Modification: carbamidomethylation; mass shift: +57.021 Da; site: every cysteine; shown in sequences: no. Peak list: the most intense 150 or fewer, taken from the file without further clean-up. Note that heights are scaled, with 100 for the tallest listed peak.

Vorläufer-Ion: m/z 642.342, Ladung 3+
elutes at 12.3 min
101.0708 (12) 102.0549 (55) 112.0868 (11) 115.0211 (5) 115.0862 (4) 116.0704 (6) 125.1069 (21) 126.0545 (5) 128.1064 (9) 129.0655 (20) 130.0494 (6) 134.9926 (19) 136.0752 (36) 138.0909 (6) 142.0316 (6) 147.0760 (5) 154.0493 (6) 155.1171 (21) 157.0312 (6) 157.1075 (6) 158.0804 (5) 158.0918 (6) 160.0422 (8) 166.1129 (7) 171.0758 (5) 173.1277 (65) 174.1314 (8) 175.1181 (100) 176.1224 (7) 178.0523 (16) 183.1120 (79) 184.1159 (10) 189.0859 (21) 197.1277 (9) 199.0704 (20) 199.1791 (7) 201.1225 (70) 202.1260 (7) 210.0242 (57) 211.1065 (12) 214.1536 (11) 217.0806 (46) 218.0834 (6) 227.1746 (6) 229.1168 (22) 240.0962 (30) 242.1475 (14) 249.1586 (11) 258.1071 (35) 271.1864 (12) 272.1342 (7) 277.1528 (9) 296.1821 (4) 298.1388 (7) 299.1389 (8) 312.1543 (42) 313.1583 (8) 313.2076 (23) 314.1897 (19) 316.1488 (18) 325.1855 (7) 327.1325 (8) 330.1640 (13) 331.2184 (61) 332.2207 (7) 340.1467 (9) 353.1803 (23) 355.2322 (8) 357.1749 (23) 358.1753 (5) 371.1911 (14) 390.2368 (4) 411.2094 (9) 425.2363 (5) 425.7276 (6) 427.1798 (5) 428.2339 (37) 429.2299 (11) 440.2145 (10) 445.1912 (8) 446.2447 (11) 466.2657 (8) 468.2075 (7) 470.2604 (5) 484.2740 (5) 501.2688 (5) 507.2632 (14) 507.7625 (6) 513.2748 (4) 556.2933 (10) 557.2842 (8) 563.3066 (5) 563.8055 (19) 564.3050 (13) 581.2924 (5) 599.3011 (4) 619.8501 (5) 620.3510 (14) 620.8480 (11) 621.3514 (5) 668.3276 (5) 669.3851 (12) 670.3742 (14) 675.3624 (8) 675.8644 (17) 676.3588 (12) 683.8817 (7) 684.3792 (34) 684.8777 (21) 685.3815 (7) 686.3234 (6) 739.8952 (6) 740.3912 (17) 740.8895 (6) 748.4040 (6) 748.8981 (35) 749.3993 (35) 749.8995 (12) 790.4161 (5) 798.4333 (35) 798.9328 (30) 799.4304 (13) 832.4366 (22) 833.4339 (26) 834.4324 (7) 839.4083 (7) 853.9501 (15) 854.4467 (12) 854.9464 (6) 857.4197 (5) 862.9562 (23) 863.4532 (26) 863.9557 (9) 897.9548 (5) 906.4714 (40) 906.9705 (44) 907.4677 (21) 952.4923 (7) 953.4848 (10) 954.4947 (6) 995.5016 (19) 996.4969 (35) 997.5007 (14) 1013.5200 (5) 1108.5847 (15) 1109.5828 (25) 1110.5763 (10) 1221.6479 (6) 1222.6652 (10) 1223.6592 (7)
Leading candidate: LSEVEQLLYYLQN[Deamidated]RR
Confidence in the match: very strong, 99%
Molecular formula: C86H137N23O27
Intensity explained: 79%
Measured neutral mass: 1924.004 Da
Residues the ladder does not order: Y10-Q12
Matched peaks:
- y1, 175.1181
- y2, 331.2184
- y2++, 166.1129
- y3, 446.2447
- y6++, 425.7276
- y7, 1013.5200
- y7++, 507.2632
- y8++, 563.8055
- y9++, 620.3510
- y10++, 684.3792
- y11++, 748.8981
- y12++, 798.4333
- y13++, 862.9562
- y14++, 906.4714
- b2, 201.1225
- b3, 330.1640
- b4, 429.2299
- b6, 686.3234
- y1-H2O, 157.1075
- y1-NH3, 158.0918
- y2-H2O, 313.2076
- y2-NH3, 314.1897
- y3-H2O, 428.2339
- y4-H2O, 556.2933
- y4-NH3, 557.2842
- y5-NH3, 670.3742
- y6-NH3, 833.4339
- y7-NH3, 996.4969
- y8-NH3, 1109.5828
- y9-NH3, 1222.6652
- y10-NH3++, 675.8644
- y11-H2O++, 739.8952
- y11-NH3++, 740.3912
- y13-H2O++, 853.9501
- y14-NH3++, 897.9548
- b2-H2O, 183.1120
- b3-H2O, 312.1543
- b6-H2O, 668.3276
- a2, 173.1277
- int SE-CO, 189.0859
- int SE-H2O, 199.0704
- int LL-CO, 199.1791
- int EV-H2O, 211.1065
- int QL-CO, 214.1536
- int SE, 217.0806
- int LL, 227.1746
- int EV, 229.1168
- int EQ-H2O, 240.0962
- int QL, 242.1475
- int LY-CO, 249.1586
- int EQ, 258.1071
- int N[Deamidated]R, 272.1342
- int LY, 277.1528
- int SEV-H2O, 298.1388
- int YY-CO, 299.1389
- int SEV, 316.1488
- int YY, 327.1325
- int EQL-H2O, 353.1803
- int QLL, 355.2322
- int VEQ, 357.1749
- int EQL, 371.1911
- int LLY, 390.2368
- int LYY, 440.2145
- int SEVE, 445.1912
- int VEQL, 470.2604
- int EQLL, 484.2740
- int LQN[Deamidated]R, 513.2748
- immonium Q, 101.0708
- immonium E, 102.0549
- immonium R-NH3, 112.0868
- immonium Y, 136.0752
- a2 iso1, 174.1314
- y1 iso1, 176.1224
- b2-H2O iso1, 184.1159
- b2 iso1, 202.1260
- int SE iso1, 218.0834
- b3-H2O iso1, 313.1583
- y2 iso1, 332.2207
- int VEQ iso1, 358.1753
- y7++ iso1, 507.7625
- y8++ iso1, 564.3050
- y9++ iso1, 620.8480
- y9++ iso2, 621.3514
- y10++ iso1, 684.8777
- y10++ iso2, 685.3815
- y11-NH3++ iso1, 740.8895
- y11++ iso1, 749.3993
- y11++ iso2, 749.8995
- y12++ iso1, 798.9328
- y12++ iso2, 799.4304
- y6-NH3 iso1, 834.4324
- y13-H2O++ iso1, 854.4467
- y13-H2O++ iso2, 854.9464
- y13++ iso1, 863.4532
- y13++ iso2, 863.9557
- y14++ iso1, 906.9705
- y14++ iso2, 907.4677
- y7-NH3 iso1, 997.5007
- y8-NH3 iso1, 1110.5763
- y9-NH3 iso1, 1223.6592

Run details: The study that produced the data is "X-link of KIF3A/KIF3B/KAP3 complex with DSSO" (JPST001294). Organism of origin: Mus musculus. Conditions of this sample: material: purified KIF3A/KIF3B/KAP3 protein complex; treatment: cross-linked with DSSO. enzyme=trypsin. Which instrument and fragmentation? Q Exactive and HCD.